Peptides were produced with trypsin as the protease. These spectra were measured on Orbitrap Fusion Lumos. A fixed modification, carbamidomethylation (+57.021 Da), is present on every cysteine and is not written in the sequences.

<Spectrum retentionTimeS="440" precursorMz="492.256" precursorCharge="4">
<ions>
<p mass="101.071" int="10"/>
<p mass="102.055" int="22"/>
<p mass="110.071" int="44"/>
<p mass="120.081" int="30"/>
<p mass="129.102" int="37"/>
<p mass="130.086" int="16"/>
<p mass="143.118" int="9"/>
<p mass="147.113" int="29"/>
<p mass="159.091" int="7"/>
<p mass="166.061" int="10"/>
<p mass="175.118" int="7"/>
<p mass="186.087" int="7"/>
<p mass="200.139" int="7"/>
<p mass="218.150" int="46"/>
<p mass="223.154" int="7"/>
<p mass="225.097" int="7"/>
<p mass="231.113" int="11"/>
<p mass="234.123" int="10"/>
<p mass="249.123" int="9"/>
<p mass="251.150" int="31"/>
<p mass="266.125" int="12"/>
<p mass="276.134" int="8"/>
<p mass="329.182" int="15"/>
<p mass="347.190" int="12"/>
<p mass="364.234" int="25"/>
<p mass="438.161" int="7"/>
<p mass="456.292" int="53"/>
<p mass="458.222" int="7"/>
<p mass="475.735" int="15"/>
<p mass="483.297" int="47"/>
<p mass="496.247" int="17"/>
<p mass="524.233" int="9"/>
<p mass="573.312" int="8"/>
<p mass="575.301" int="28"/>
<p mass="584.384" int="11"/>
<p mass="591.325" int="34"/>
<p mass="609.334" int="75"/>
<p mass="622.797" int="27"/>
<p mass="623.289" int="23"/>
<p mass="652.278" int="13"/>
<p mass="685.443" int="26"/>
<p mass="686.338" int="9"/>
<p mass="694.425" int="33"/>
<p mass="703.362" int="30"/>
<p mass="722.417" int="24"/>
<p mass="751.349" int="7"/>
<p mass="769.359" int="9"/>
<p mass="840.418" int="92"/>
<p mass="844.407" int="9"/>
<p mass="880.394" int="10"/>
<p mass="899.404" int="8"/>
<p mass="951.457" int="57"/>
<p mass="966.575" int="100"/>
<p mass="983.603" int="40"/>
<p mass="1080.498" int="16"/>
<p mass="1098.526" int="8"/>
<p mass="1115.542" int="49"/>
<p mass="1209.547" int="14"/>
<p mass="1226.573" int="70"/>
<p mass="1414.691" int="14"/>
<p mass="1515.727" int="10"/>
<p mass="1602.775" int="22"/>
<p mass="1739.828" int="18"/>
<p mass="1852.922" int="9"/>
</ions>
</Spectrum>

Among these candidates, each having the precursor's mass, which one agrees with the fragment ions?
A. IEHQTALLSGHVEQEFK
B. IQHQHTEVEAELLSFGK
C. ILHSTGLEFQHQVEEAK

Answer: C (ILHSTGLEFQHQVEEAK).

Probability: 99%
Peak annotations:
- 147.113: y1
- 218.150: y2
- 347.190: y3
- 575.301: y5
- 703.362: y6
- 840.418: y7
- 1115.542: y9
- 622.797: y10²⁺
- 1414.691: y12
- 1515.727: y13
- 1602.775: y14
- 1739.828: y15
- 1852.922: y16
- 364.234: b3
- 609.334: b6
- 722.417: b7
- 129.102: y1-H2O
- 130.086: y1-NH3
- 200.139: y2-H2O
- 329.182: y3-H2O
- 458.222: y4-H2O
- 686.338: y6-NH3
- 951.457: y8-NH3
- 475.735: y8-H2O²⁺
- 1098.526: y9-NH3
- 1226.573: y10-H2O
- 591.325: b6-H2O
- 694.425: a7
- 223.154: internal LH-CO
- 225.097: internal HS
- 251.150: internal LH
- 266.125: internal QH
- 276.134: internal FQ
- 101.071: Q immonium
- 102.055: E immonium
- 110.071: H immonium
- 120.081: F immonium